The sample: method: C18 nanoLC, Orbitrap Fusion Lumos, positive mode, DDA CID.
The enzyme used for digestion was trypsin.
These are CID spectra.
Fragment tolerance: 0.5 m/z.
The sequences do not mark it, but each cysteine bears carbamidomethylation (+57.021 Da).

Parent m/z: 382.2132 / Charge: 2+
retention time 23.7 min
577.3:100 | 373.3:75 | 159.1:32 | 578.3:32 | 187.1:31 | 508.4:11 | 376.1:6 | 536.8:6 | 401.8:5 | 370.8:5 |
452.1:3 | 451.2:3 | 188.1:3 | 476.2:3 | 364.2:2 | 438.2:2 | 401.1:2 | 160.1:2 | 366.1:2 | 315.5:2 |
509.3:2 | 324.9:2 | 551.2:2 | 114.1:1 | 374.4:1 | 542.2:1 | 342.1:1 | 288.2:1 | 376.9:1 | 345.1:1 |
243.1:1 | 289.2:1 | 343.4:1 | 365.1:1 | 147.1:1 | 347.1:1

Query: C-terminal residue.
That is lysine (K).

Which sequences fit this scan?
1. SVTESLK (0.85)

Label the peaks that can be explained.
y5 (577.3); p-H2O 2+ (373.3); a2 (159.1); y5 isotope (578.3); b2 (187.1)

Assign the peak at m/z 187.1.
The signal at m/z 187.1 corresponds to b2, namely the first 2 residues (SV), charge 1+.

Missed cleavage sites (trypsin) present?
No missed sites.

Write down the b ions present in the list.
b2.

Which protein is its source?
DNA-binding protein HU-beta (hupB, P0ACF6), residues 31 to 37.